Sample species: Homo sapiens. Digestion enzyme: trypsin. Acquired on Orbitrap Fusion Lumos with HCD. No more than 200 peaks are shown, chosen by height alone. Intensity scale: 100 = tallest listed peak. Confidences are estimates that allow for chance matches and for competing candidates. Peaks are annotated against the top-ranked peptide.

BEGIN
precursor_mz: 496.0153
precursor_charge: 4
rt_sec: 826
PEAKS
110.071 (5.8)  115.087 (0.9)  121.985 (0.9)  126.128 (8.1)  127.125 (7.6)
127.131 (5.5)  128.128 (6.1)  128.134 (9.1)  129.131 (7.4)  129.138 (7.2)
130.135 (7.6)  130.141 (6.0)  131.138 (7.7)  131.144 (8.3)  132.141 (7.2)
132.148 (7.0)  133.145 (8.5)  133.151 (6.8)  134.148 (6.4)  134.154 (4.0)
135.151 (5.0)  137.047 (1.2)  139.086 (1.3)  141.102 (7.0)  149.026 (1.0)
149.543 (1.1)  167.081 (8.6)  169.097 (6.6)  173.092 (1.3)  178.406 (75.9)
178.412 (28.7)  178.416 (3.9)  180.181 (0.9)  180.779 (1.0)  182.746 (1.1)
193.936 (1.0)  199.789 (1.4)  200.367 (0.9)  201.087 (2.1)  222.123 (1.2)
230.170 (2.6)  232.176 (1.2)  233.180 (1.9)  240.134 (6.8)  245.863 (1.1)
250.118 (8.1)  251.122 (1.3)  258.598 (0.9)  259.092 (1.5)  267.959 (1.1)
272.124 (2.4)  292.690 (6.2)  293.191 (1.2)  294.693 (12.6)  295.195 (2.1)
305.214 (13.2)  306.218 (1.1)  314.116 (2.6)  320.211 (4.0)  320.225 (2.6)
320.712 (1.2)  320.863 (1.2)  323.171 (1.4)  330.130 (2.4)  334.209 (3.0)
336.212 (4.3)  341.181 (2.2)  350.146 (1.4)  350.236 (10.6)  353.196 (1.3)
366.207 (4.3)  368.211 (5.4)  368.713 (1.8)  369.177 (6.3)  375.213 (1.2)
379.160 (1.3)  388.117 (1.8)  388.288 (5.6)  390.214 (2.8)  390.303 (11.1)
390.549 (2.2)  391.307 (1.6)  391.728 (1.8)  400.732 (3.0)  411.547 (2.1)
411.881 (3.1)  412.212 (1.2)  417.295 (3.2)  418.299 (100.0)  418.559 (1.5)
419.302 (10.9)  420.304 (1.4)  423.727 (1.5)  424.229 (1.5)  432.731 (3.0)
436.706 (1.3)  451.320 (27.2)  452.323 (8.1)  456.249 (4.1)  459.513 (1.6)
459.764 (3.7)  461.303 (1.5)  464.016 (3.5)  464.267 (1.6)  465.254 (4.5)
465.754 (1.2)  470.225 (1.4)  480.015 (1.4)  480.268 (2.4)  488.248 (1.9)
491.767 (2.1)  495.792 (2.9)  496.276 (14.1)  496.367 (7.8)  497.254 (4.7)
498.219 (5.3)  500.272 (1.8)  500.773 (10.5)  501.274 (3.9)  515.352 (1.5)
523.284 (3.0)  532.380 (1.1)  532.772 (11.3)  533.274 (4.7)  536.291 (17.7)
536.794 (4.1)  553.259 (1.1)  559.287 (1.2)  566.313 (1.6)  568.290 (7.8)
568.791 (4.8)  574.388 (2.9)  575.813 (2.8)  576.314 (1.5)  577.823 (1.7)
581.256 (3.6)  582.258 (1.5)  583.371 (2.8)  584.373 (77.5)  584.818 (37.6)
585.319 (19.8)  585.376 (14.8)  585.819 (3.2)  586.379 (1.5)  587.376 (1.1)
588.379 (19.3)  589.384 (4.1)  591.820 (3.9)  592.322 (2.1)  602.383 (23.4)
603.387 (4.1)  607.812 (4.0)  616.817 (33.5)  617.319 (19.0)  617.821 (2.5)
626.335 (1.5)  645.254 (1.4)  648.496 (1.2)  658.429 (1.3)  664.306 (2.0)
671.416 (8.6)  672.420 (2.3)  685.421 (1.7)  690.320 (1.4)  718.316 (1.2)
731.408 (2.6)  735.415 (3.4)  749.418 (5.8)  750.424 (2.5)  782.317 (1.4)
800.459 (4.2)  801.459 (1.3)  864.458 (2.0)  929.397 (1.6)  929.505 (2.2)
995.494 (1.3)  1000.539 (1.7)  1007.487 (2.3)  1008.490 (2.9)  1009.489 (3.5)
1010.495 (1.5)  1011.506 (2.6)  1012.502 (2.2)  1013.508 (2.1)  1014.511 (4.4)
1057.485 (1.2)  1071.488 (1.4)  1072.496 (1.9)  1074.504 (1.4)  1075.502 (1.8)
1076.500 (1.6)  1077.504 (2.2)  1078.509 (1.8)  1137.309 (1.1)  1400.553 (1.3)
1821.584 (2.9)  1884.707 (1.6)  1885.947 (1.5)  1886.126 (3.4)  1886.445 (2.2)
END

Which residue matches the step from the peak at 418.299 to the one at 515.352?
The observed gap, 97.053, agrees with the residue mass of proline (P), 97.053.

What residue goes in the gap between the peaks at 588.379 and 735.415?
Measured gap 147.036 versus residue mass 147.035: a match to methionine (M) with oxidation.

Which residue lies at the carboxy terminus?
Lysine, written K.

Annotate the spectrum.
110.071  H immonium
126.128  reporter
127.125  reporter
127.131  reporter
128.128  reporter
128.134  reporter
129.131  reporter
129.138  reporter
130.135  reporter
130.141  reporter
131.138  reporter
131.144  reporter
132.141  reporter
132.148  reporter
133.145  reporter
133.151  reporter
134.148  reporter
134.154  reporter
135.151  reporter
141.102  internal-PA-CO
169.097  internal-PA
173.092  internal-AE-CO
201.087  internal-AE
240.134  internal-PAA
259.092  internal-EE
272.124  internal-AAE
294.693  y2++
295.195  y2++ 13C
305.214  whole tag
306.218  whole tag 13C
330.130  internal-AEE
336.212  y3-CH4SO++
368.211  y3++
368.713  y3++ 13C
369.177  internal-PAAE
390.303  a1
391.307  a1 13C
400.732  y4-CH4SO++
411.547  y8+++
411.881  y8+++ 13C
412.212  y8+++ 13C2
418.299  b1
419.302  b1 13C
420.304  b1 13C2
423.727  y4-H2O++
424.229  y4-H2O++ 13C
432.731  y4++
451.320  y1
452.323  y1 13C
480.015  precursor-CH4SO++++
480.268  precursor-CH4SO++++ 13C
488.248  y5-H2O++
498.219  internal-PAAEE
500.773  y6-CH4SO++
501.274  y6-CH4SO++ 13C
515.352  b2
532.772  y6++
533.274  y6++ 13C
536.291  y7-CH4SO++
536.794  y7-CH4SO++ 13C
559.287  y7-H2O++
568.290  y7++
568.791  y7++ 13C
574.388  a3
584.373  b3-H2O
584.818  y8-CH4SO++
585.319  y8-CH4SO++ 13C
585.376  b3-H2O 13C
585.819  y8-CH4SO++ 13C2
586.379  b3-H2O 13C2
588.379  y2
589.384  y2 13C
602.383  b3
603.387  b3 13C
607.812  y8-H2O++
616.817  y8++
617.319  y8++ 13C
617.821  y8++ 13C2
645.254  internal-PAAEEM[Oxidation]
671.416  y3-CH4SO
672.420  y3-CH4SO 13C
685.421  b4-CH4SO
731.408  b4-H2O
735.415  y3
749.418  b4
750.424  b4 13C
800.459  y4-CH4SO
801.459  y4-CH4SO 13C
864.458  y4
929.505  y5-CH4SO
1000.539  y6-CH4SO

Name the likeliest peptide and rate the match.
[TMTpro]-LPSM[Oxidation]PAAEEM[Oxidation]HK[TMTpro] - 99%

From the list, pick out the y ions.
y1, y2, y3, y4, y6, y7 and y8.

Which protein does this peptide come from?
Protein ITPRID2 (ITPRID2, P28290), residues 1201 to 1212.

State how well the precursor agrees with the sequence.
The error is +0.8 ppm relative to the theoretical m/z of 496.0149.